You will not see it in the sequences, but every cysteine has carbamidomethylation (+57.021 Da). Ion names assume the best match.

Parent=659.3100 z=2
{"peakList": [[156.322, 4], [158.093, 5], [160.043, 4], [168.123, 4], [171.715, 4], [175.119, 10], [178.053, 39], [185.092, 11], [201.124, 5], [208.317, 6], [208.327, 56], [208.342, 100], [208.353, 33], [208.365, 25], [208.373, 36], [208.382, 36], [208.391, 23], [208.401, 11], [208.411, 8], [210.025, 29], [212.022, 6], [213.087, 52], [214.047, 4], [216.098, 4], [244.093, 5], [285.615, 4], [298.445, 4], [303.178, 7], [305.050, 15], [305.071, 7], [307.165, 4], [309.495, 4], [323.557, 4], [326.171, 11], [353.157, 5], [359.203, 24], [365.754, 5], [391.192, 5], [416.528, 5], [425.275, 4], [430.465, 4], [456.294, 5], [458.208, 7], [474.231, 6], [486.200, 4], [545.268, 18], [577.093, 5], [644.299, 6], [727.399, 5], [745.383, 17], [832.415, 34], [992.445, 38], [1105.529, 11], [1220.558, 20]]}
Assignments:
y1-NH3 158.093
y1 175.119
a2 185.092
b2 213.087
b3 326.171
y3 359.203
a4 458.208
y4 474.231
b4 486.200
y5 545.268
y7 745.383
y8 832.415
y9 992.445
y10 1105.529
y11 1220.558
ID: PDICSSIADSPR (high, 99%)
Modifications: only the fixed ones
Formula: C53H88N16O21S
Calculated monoisotopic mass: 1316.6031 Da
Intensity explained: 33%
Protein match: Gamma-interferon-inducible lysosomal thiol reductase (Ifi30, Q9ESY9)
Location: 232-243
Protein's organism: Mus musculus
Order not shown by the fragments: S6-I7, S10-P11

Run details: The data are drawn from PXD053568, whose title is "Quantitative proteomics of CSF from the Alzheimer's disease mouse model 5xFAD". Material from Mus musculus was analysed. The study tests how amyloid pathology in the 5xFAD Alzheimer's disease mouse model changes the cerebrospinal fluid proteome, using an improved CSF collection method. CSF from 7-month-old 5xFAD mice and wild-type littermates (n = 5 each) was analysed by label-free LC-MS/MS with both data-dependent and data-independent acquisition. Experimental condition: material: cerebrospinal fluid. Proteins were cut into peptides with trypsin. Fragment spectra were generated by HCD and measured on Q Exactive HF.